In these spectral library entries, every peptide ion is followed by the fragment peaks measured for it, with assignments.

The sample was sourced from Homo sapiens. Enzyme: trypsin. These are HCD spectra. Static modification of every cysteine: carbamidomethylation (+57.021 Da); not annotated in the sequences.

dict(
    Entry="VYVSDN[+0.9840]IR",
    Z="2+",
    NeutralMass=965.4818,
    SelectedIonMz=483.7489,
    peaks=[(867.422, 140, "y(7)"), (704.358, 999, "y(6)"), (703.375, 38), (686.347, 20, "y(6)-H2O"), (605.290, 480, "y(5)"), (604.307, 18), (518.258, 49, "y(4)"), (464.808, 13), (417.162, 14, "internal VSDN[+0.9840]"), (403.231, 63, "y(3)"), (362.206, 35, "b(3)"), (317.186, 14), (288.203, 510, "y(2)"), (271.177, 15, "y(2)-NH3"), (263.139, 533, "b(2)"), (235.144, 978, "a(2)"), (187.108, 14, "internal VS"), (175.119, 48, "y(1)"), (136.076, 560, "imm(Y)"), (119.049, 12)]
)
Confidence in the match: 99%

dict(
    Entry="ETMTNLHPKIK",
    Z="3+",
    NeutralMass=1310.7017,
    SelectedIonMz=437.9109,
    peaks=[(849.535, 87, "y(7)"), (786.471, 99), (735.490, 139, "y(6)"), (622.408, 183, "y(5)"), (604.397, 213), (597.285, 93), (485.348, 999, "y(4)"), (475.794, 105, "y(8)^2+"), (468.337, 75), (467.340, 216, "y(4)-H2O"), (466.244, 178, "internal TNLH"), (421.223, 77), (388.295, 89, "y(3)"), (347.185, 74), (347.140, 74, "internal MTN"), (345.205, 115), (339.241, 314, "internal PKI"), (326.119, 116), (321.230, 108), (300.103, 159), (260.199, 235, "y(2)"), (251.152, 137), (250.120, 92), (242.188, 129, "y(2)-H2O"), (233.097, 127), (226.157, 340), (216.100, 329), (213.089, 152, "b(2)-H2O"), (205.102, 142), (200.141, 117), (185.093, 330), (167.083, 126), (160.080, 110), (157.098, 76), (147.114, 197, "y(1)"), (140.072, 603), (139.087, 73), (130.087, 184, "y(1)-NH3"), (129.103, 565, "y(1)-H2O"), (110.072, 410, "imm(H)")]
)
Confidence in the match: 99%

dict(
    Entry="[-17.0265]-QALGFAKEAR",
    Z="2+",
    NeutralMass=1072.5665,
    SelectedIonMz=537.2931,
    peaks=[(830.474, 81), (828.427, 345, "b(8)"), (810.412, 84, "b(8)-H2O"), (778.423, 208, "y(7)"), (721.403, 128, "y(6)"), (661.375, 47), (660.368, 40), (574.333, 672, "y(5)"), (571.291, 114, "b(6)"), (557.305, 40, "y(5)-NH3"), (547.286, 166), (504.109, 47), (503.296, 338, "y(4)"), (500.252, 290, "b(5)"), (490.265, 36), (472.259, 205, "a(5)"), (455.231, 41), (446.259, 77, "y(8)^2+"), (416.040, 60), (415.038, 52), (389.715, 96, "y(7)^2+"), (375.200, 233, "y(3)"), (361.205, 53, "y(6)^2+"), (353.183, 456, "b(4)"), (320.030, 232), (301.060, 64), (299.063, 337), (296.162, 224, "b(3)"), (281.053, 122), (268.166, 49, "a(3)"), (246.157, 999, "y(2)"), (243.134, 66), (230.150, 46), (215.140, 73), (177.103, 39), (175.120, 135, "y(1)"), (159.066, 406), (149.045, 44), (129.103, 131), (120.082, 96, "imm(F)")]
)
Confidence in the match: 99%

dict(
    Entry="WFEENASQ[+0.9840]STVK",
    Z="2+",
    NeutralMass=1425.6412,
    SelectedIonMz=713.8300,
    peaks=[(1241.594, 208), (1240.596, 208), (1095.533, 134), (1093.507, 876, "y(10)"), (1075.509, 131), (964.463, 362, "y(9)"), (946.466, 67), (835.420, 323, "y(8)"), (721.389, 173), (715.441, 999), (705.326, 133, "precursor-NH3^2+"), (681.328, 72), (650.339, 311, "y(6)"), (649.360, 53), (646.324, 69), (563.310, 52, "y(5)"), (502.256, 61), (497.277, 127), (446.178, 73), (434.266, 170, "y(4)"), (334.155, 286, "b(2)"), (327.205, 64), (317.130, 233), (313.027, 70), (306.162, 773, "a(2)"), (305.995, 186), (294.956, 207), (289.135, 669), (284.012, 57), (261.141, 66), (234.130, 199), (170.061, 190), (166.088, 80), (159.093, 503, "imm(W)"), (147.114, 170, "y(1)"), (136.077, 127), (132.082, 80), (130.066, 143), (129.103, 70, "y(1)-H2O"), (120.082, 80, "imm(F)")]
)
Confidence in the match: 98%

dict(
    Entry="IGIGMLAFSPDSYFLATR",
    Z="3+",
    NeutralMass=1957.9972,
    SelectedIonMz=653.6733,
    peaks=[(1156.570, 119, "y(10)"), (1069.533, 475, "y(9)"), (1051.534, 103, "y(9)-H2O"), (1043.484, 122), (972.484, 325, "y(8)"), (935.521, 134), (857.449, 454, "y(7)"), (822.454, 212), (771.416, 132), (770.423, 296, "y(6)"), (700.380, 143), (694.385, 357), (607.357, 999, "y(5)"), (543.297, 114), (535.268, 262, "y(9)^2+"), (524.287, 256), (472.257, 145, "b(5)"), (466.278, 373), (460.288, 744, "y(4)"), (369.224, 113), (347.204, 573, "y(3)"), (300.119, 197, "internal SPD"), (276.166, 160, "y(2)"), (267.135, 202), (228.134, 191, "internal GIG"), (215.139, 104), (213.087, 261, "internal PD"), (201.123, 126), (197.129, 163), (185.092, 166, "internal SP"), (175.119, 351, "y(1)"), (173.129, 154), (171.113, 149, "b(2)"), (166.086, 160), (159.092, 299), (143.118, 221, "a(2)"), (136.076, 605, "imm(Y)"), (130.066, 185), (129.102, 159), (120.081, 909, "imm(F)")]
)
Confidence in the match: 99%